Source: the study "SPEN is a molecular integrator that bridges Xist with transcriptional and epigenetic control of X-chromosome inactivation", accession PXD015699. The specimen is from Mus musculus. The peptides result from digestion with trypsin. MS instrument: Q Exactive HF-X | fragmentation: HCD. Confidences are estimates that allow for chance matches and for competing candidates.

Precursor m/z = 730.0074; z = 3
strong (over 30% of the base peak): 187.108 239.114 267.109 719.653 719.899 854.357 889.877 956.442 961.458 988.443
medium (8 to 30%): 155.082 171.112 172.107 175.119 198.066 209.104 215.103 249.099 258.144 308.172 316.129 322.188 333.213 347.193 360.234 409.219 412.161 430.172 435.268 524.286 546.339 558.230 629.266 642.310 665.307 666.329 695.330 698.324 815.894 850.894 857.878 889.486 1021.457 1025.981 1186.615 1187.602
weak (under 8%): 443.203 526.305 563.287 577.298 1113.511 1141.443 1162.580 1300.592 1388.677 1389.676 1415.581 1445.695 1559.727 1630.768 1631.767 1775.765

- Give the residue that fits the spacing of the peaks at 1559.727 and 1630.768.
  The spacing of 71.041 matches alanine (A), whose residue mass is 71.037.

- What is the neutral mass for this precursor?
  2187.000 Da, the result of (m/z minus 1.00728) times 3.

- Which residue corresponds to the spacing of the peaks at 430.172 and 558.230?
  Peak-to-peak difference 128.058; matches glutamine (Q), residue mass 128.059.

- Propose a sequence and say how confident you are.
  HEYQANGPEDLNRTCIAEK - confident

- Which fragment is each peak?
  b2 at 267.109 | y17++ at 961.458 | a2 at 239.114 | b2-H2O at 249.099 | b18++ at 1021.457 | y2-H2O at 258.144 | y18++ at 1025.981 | y3 at 347.193 | y15++ at 815.894 | b3-H2O at 412.161 | b3 at 430.172 | y9++ at 524.286 | b4 at 558.230 | b5 at 629.266 | y13 at 1445.695 | b10 at 1141.443 | y5 at 563.287 | y15 iso1 at 1631.767 | y10 at 1162.580 | y14 at 1559.727 | y15 at 1630.768 | y12 iso1 at 1389.676 | y12 at 1388.677

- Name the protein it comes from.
  Destrin (Dstn, Q9R0P5), residues 133 to 151.

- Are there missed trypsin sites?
  Cleavage did not occur after R13; the total is 1.

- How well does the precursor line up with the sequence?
  With a calculated m/z of 730.0078, the error comes to -0.5 ppm.

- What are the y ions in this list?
  y3, y5, y9, y10, y12, y13, y14, y15, y17 and y18.